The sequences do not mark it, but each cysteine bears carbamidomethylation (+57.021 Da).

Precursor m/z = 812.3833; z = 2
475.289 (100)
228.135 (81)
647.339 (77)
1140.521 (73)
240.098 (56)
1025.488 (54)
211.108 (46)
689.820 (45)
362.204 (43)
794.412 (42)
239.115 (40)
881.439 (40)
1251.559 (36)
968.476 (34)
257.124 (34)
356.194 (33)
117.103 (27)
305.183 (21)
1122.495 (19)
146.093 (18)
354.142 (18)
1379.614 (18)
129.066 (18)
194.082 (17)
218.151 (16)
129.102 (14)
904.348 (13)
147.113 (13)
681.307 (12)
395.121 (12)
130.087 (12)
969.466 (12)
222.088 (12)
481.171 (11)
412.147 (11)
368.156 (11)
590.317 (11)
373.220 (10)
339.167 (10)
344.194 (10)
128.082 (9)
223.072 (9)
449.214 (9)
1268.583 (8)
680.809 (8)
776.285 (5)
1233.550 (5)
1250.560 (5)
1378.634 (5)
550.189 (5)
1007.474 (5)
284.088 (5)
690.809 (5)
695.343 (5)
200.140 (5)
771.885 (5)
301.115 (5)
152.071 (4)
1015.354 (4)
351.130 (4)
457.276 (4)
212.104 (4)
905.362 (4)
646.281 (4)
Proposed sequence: VQQQN(deam)GSSFGDLGSAK (prob. 0.99)
Modified residues: deamidation on N5; Elemental formula: C67H106N20O27; Intensity explained: 69%; Backbone bonds with an ion: 14 of 15; Source protein: Arf-GAP domain and FG repeat-containing protein 2 (AGFG2, O95081); Organism: Homo sapiens; Measured neutral mass: 1622.752 Da; Stretches of unproven order: V1-Q2
Marked peaks: y1-H2O at 129.102, y1-NH3 at 130.087, y1 at 147.113, a2 at 200.140, b2-NH3 at 211.108, y2 at 218.151, b2 at 228.135, int. QQ at 257.124, int. QN(deam)G at 301.115, y3 at 305.183, b3-NH3 at 339.167, y4-H2O at 344.194, b3 at 356.194, y4 at 362.204, y5-H2O at 457.276, y5 at 475.289, y6 at 590.317, y7 at 647.339, y14-H2O++ at 689.820, y8 at 794.412, y9 at 881.439, y10 at 968.476, y11-H2O at 1007.474, y11 at 1025.488, y12 at 1140.521, y13-H2O at 1250.560, y13-NH3 at 1251.559, y13 at 1268.583, y14-H2O at 1378.634, y14-NH3 at 1379.614

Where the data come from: organism=Homo sapiens. Fragmentation type: HCD.